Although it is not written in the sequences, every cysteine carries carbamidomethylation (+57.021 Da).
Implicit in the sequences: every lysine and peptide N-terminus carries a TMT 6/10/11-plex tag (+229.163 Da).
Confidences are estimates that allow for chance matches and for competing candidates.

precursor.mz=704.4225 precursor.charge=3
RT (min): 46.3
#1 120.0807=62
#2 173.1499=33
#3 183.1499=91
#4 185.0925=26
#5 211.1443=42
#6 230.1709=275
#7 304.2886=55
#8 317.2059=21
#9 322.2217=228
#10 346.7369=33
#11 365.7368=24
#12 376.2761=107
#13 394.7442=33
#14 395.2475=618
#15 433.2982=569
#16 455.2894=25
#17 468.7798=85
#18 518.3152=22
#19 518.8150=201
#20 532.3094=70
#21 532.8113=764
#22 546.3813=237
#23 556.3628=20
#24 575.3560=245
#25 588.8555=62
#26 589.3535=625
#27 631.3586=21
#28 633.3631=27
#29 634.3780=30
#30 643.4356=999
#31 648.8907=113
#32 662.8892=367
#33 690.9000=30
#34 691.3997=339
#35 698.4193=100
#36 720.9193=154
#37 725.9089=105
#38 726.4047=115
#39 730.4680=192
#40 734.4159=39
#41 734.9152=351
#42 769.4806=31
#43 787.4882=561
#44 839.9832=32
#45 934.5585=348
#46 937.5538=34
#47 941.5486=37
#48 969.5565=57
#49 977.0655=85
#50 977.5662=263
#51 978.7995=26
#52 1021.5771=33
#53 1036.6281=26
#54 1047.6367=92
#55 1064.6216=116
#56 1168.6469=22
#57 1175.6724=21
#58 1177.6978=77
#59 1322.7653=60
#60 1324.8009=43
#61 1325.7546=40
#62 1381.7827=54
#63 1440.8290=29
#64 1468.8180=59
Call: SKDFQLFGSPLGK
Match confidence: 99%
Chemical formula: C90[13C]12H162N19[15N]3O25 | Calculated monoisotopic mass: 2110.2395 Da | Precursor error: +2.9 ppm | Matched intensity: 80% | Bond coverage: 11 of 12 | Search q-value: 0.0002 | Measured neutral mass: 2110.246 Da
Fragment ions:
120.0807  imm. F
183.1499  internal-PL-CO
185.0925  internal-SP
211.1443  internal-PL
230.1709  intact tag
317.2059  b1
322.2217  y4(2+)
365.7368  y5(2+)
376.2761  y1
395.2475  b3(2+)
433.2982  y2
468.7798  b4(2+)
532.8113  b5(2+)
546.3813  y3
589.3535  b6(2+)
643.4356  y4
662.8892  b7(2+)
691.3997  b8(2+)
698.4193  precursor-H2O(3+)
725.9089  b9-H2O(2+)
726.4047  b9-NH3(2+)
730.4680  y5
734.9152  b9(2+)
769.4806  y6-H2O
787.4882  y6
839.9832  b11(2+)
934.5585  y7
1047.6367  y8
1064.6216  b5
1177.6978  b6
1322.7653  y10
1381.7827  b8
1440.8290  a9
1468.8180  b9

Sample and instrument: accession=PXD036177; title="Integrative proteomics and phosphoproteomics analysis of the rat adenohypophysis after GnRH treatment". The sample was prepared from Rattus norvegicus. Sample details: material: adenohypophysis; multiplexed conditions: negative control and GnRH (gonadorelin) treated. The proteins underwent trypsin digestion. The instrument was Q Exactive HF, and the fragmentation method was HCD.